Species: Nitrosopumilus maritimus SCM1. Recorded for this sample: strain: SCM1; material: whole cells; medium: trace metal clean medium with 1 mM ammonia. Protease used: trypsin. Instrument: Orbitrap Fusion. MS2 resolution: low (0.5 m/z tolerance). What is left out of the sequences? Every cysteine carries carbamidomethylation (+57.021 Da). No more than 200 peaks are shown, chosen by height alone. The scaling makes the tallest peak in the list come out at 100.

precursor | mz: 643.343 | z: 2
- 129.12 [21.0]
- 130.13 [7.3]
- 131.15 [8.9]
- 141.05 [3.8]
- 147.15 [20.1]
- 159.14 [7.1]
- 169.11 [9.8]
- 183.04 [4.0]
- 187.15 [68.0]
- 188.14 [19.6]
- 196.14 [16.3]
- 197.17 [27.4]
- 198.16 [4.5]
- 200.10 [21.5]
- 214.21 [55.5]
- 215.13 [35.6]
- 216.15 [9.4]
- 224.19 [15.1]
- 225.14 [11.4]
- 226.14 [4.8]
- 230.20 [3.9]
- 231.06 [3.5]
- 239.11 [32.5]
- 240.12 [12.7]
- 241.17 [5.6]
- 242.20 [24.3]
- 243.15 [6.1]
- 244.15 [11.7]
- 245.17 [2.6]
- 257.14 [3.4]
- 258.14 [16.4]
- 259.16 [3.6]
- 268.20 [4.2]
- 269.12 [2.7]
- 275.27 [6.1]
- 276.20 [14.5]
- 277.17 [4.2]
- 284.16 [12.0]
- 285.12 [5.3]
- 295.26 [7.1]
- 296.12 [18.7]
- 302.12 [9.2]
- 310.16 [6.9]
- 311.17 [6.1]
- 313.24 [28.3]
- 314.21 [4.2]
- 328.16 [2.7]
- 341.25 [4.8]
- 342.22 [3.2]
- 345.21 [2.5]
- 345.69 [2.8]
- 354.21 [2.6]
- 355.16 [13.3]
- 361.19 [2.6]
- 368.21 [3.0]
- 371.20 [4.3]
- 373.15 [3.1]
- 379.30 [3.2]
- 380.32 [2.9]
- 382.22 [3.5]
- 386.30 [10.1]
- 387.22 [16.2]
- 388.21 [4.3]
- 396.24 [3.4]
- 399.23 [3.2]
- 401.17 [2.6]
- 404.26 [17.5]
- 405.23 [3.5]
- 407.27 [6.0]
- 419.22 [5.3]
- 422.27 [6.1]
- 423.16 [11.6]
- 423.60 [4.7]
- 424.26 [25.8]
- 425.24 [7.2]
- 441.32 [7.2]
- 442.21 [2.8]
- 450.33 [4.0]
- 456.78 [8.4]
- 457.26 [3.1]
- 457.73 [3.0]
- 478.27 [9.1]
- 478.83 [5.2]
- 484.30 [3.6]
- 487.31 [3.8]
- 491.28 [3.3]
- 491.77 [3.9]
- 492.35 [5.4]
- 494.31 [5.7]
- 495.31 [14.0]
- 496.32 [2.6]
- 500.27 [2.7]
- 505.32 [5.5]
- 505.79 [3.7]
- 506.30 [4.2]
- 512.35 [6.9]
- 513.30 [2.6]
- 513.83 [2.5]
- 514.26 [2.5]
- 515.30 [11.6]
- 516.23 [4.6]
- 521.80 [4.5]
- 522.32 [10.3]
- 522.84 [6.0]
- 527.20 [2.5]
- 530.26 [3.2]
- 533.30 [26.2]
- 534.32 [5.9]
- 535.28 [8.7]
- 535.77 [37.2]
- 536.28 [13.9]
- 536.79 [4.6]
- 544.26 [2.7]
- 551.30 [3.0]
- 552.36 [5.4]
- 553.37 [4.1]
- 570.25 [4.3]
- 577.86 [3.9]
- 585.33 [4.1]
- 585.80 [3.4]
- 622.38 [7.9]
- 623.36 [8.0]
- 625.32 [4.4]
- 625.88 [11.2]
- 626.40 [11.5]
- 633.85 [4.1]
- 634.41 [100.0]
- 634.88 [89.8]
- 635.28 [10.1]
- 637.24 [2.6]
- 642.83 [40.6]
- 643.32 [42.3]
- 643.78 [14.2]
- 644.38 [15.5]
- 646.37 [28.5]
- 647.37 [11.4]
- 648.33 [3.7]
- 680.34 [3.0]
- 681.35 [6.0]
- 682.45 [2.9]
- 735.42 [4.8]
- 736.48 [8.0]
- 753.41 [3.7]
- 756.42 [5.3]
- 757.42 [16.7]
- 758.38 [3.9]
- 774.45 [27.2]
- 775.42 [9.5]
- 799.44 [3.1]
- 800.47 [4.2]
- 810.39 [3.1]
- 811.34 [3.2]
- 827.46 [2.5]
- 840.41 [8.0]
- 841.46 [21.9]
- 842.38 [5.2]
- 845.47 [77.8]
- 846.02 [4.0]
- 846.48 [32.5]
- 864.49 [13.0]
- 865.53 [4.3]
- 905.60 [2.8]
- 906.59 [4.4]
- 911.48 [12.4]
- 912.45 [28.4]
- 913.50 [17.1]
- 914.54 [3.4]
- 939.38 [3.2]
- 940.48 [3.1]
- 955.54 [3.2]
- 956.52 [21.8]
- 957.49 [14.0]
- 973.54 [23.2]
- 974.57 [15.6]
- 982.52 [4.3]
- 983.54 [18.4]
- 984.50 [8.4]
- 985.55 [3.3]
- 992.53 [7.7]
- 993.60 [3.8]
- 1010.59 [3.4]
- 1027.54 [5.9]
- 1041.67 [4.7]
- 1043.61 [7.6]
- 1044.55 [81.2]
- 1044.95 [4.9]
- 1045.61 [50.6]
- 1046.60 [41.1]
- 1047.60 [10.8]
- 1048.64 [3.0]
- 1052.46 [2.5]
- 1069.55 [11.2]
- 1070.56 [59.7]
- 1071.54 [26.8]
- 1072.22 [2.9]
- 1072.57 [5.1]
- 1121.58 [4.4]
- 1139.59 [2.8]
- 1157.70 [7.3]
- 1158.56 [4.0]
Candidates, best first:
1. QLAQAQLEQEK	secure, 99%
Mods: none; Molecular formula: C54H92N16O20; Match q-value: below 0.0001; Protein: Chromosome segregation ATPase-like protein (Nmar_0754, A9A4G1); Protein positions: 283-293; Order not fixed by the main ion series: none
Annotation: y1-H2O = 129.12, y1 = 147.15, a2 = 214.21, b2-H2O = 224.19, b2 = 242.20, y2-H2O = 258.14, y2 = 276.20, b3-H2O = 295.26, b3-NH3 = 296.12, b3 = 313.24, y3-NH3 = 387.22, y3-NH3 iso1 = 388.21, y3 = 404.26, y3 iso1 = 405.23, b4-NH3 = 424.26, b4-NH3 iso1 = 425.24, b4 = 441.32, b4 iso1 = 442.21, b5-H2O = 494.31, b5-NH3 = 495.31, b5-NH3 iso1 = 496.32, b5 = 512.35, b5 iso1 = 513.30, y4-H2O = 515.30, y4 = 533.30, y4 iso1 = 534.32, b6-H2O = 622.38, b6-NH3 = 623.36, p-H2O++ = 634.41, y5 = 646.37, y5 iso1 = 647.37, b7-H2O = 735.42, b7-NH3 = 736.48, b7 = 753.41, y6-H2O = 756.42, y6-NH3 = 757.42, y6-NH3 iso1 = 758.38, y6 = 774.45, y6 iso1 = 775.42, y7-H2O = 827.46, y7 = 845.47, b8-H2O = 864.49, y8-H2O = 955.54, y8-NH3 = 956.52, y8-NH3 iso1 = 957.49, y8 = 973.54, y8 iso1 = 974.57, b9-H2O = 992.53, b9 = 1010.59, y9-NH3 = 1027.54, y9 = 1044.55, b10-H2O = 1121.58, y10 = 1157.70, y10 iso1 = 1158.56